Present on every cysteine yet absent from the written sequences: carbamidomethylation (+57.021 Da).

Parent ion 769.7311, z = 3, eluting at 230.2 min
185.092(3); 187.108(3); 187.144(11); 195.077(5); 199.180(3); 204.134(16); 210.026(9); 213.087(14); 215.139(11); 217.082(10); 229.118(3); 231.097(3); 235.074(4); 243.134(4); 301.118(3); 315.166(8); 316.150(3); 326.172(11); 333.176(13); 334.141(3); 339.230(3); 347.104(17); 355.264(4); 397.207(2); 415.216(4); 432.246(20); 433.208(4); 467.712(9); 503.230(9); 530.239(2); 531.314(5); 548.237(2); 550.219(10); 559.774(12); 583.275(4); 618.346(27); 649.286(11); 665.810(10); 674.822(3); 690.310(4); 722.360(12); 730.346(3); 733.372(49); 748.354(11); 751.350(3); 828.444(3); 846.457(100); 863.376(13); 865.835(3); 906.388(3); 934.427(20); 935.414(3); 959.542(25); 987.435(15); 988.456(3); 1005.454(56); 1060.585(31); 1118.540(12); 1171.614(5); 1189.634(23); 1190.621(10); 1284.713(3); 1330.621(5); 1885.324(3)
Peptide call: TDVSM[Oxidation]VVDAAIETIIDSVVEGK, probability 99%
PTMs: oxidation on M5 | Formula: C98H167N23O38S | Theoretical neutral mass: 2306.1563 Da | Precursor mass error: +6.6 ppm | Backbone bonds with an ion: 18 of 21
Fragment assignments: 204.134 -> y2 +GK | 333.176 -> y3 +E | 432.246 -> y4 +V | 531.314 -> y5 +V | 618.346 -> y6 +S | 733.372 -> y7 +D | 846.457 -> y8 +I | 959.542 -> y9 +I | 1060.585 -> y10 +T | 1189.634 -> y11 +E | 217.082 -> b2 +TD | 316.150 -> b3 +V | 550.219 -> b5 +SM[Oxidation] | 649.286 -> b6 +V | 748.354 -> b7 +V | 863.376 -> b8 +D | 934.427 -> b9 +A | 1005.454 -> b10 +A | 1118.540 -> b11 +I | 187.108 -> y2-NH3 | 315.166 -> y3-H2O | 415.216 -> y4-NH3 | 828.444 -> y8-H2O | 1171.614 -> y11-H2O | 1284.713 -> y12-H2O | 730.346 -> b7-H2O | 1330.621 -> b13-H2O | 187.144 -> int. TI-CO | 213.087 -> int. ET-H2O | 215.139 -> int. TI | 229.118 -> int. ID | 231.097 -> int. ET | 235.074 -> int. SM[Oxidation] | 243.134 -> int. IE | 334.141 -> int. VSM[Oxidation] | 433.208 -> int. VSM[Oxidation]V

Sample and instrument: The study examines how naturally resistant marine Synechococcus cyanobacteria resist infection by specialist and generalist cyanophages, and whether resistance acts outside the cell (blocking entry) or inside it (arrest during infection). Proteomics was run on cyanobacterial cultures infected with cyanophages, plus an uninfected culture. Recorded for this sample: organism: Synechococcus; treatment: cyanophage infection. The enzyme used for digestion was trypsin. The fragmentation method was HCD, and the measurements were made on Q Exactive.